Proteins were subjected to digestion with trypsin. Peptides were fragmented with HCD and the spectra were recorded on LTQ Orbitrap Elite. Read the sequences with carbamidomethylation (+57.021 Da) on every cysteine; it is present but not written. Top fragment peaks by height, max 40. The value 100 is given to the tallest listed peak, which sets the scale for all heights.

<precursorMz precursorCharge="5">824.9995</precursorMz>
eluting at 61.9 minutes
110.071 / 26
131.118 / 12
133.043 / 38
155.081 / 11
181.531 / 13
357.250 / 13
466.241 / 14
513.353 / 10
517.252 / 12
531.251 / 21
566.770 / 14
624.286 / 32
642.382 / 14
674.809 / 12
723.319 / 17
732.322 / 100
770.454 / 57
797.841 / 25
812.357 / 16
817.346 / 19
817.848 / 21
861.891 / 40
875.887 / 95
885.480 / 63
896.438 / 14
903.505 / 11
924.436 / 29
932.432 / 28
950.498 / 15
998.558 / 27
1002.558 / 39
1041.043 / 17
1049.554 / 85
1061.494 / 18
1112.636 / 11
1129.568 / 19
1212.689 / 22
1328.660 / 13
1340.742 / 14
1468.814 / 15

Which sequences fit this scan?
RPPDAGGCLHADTDMGVLCPTGCTLQQTLLN[+0.9840]QERPIK
Estimated probability: 0.95

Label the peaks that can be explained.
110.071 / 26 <imm H>
131.118 / 12 <n/a>
133.043 / 38 <imm C(cam)>
155.081 / 11 <n/a>
181.531 / 13 <n/a>
357.250 / 13 <y3+>
466.241 / 14 <b4+>
513.353 / 10 <y4+>
517.252 / 12 <n/a>
531.251 / 21 <b10++>
566.770 / 14 <b11++>
624.286 / 32 <b12++>
642.382 / 14 <n/a>
674.809 / 12 <b13++>
723.319 / 17 <b14-H2O++>
732.322 / 100 <b14++>
770.454 / 57 <y6+>
797.841 / 25 <b15++>
812.357 / 16 <n/a>
817.346 / 19 <b16-H2O++>
817.848 / 21 <b16-H2O++ isotope>
861.891 / 40 <n/a>
875.887 / 95 <b17++>
885.480 / 63 <y7+>
896.438 / 14 <a9+>
903.505 / 11 <n/a>
924.436 / 29 <b9+>
932.432 / 28 <b18++>
950.498 / 15 <y16++>
998.558 / 27 <y8+>
1002.558 / 39 <n/a>
1041.043 / 17 <y18-NH3++>
1049.554 / 85 <y18++>
1061.494 / 18 <b10+>
1112.636 / 11 <n/a>
1129.568 / 19 <y19++>
1212.689 / 22 <y10+>
1328.660 / 13 <n/a>
1340.742 / 14 <y11+>
1468.814 / 15 <y12+>

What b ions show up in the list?
b4, b9, b10, b11, b12, b13, b14, b15, b17 and b18.

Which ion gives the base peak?
Ion b14++ is the peak at m/z 732.322: the first 14 residues (RPPDAGGCLHADTD), charge 2+.

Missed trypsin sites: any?
No site was missed.